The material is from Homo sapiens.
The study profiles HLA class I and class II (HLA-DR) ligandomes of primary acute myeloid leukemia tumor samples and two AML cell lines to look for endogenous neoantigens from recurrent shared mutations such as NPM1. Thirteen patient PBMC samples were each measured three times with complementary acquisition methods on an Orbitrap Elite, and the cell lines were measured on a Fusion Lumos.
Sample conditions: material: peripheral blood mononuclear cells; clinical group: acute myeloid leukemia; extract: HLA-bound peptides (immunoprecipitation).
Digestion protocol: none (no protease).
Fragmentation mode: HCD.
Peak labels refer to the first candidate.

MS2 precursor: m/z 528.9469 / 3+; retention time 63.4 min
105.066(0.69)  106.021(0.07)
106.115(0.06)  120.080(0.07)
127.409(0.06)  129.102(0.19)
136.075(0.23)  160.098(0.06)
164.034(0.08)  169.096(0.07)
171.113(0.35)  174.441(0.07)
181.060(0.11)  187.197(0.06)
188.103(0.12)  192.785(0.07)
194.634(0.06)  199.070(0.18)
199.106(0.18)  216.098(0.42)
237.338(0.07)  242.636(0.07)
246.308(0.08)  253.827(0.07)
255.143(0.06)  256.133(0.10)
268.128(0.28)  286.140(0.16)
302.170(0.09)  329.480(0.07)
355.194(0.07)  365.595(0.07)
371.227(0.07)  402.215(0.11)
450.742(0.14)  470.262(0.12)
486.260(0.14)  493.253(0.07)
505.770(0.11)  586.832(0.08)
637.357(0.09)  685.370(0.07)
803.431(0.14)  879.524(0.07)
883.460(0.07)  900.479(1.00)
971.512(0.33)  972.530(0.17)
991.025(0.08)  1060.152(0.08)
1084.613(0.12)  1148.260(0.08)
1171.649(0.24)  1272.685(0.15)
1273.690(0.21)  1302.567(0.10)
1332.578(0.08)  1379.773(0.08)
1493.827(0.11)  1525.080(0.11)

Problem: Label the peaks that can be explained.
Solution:
ion	m/z
y(6)	803.431
y(6)++	402.215
y(7)	900.479
y(7)++	450.742
y(8)	971.512
y(8)++	486.260
y(9)	1084.613
y(10)	1171.649
y(11)	1272.685
y(12)++	685.370
b(2)	216.098
y(7)-NH3	883.460
b(2)-NH3	199.070
a(2)	188.103
internal PTS-H2O	268.128
internal PTS	286.140
internal TSL	302.170
internal EKL	371.227
internal PTSLA	470.262
y(11) isotope	1273.690

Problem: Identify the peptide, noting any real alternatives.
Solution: SQPTSLAPEKLREE (confidence 99%)